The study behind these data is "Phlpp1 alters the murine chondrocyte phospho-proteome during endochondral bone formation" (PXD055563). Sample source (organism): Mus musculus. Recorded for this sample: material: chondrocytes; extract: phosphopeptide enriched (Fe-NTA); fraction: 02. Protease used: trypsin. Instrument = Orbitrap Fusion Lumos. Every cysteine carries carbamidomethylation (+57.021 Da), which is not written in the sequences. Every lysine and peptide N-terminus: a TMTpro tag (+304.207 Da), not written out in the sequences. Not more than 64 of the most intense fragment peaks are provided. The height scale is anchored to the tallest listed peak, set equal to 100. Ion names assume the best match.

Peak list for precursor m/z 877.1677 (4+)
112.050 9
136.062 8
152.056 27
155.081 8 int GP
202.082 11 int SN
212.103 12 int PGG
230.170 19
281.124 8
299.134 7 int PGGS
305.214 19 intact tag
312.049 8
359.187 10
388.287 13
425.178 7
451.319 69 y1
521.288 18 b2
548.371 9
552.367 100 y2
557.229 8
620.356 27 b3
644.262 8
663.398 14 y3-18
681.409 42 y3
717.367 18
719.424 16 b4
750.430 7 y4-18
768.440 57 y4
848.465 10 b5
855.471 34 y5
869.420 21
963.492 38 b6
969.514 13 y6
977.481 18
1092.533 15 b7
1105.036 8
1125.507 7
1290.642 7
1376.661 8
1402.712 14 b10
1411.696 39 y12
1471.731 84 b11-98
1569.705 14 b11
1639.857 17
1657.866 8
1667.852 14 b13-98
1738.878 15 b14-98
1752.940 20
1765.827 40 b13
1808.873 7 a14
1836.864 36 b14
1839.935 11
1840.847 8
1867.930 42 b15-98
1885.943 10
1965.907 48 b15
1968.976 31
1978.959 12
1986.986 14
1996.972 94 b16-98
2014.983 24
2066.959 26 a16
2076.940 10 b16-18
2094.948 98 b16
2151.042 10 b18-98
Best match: SEVVEDEGPRS(+79.97)PVAEEPGGSGSNSSETK
P(correct): 0.98
Formula: C129[13C]14H232N35[15N]4O60P
Calculated monoisotopic mass: 3504.6390 Da
Error: +0.8 ppm
Intensity explained: 75%
Backbone bonds with an ion: 18 of 27
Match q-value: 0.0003
Neutral mass: 3504.642 Da
Order not shown by the fragments: S1-E2, G8-R10, P12-V13, P17-S22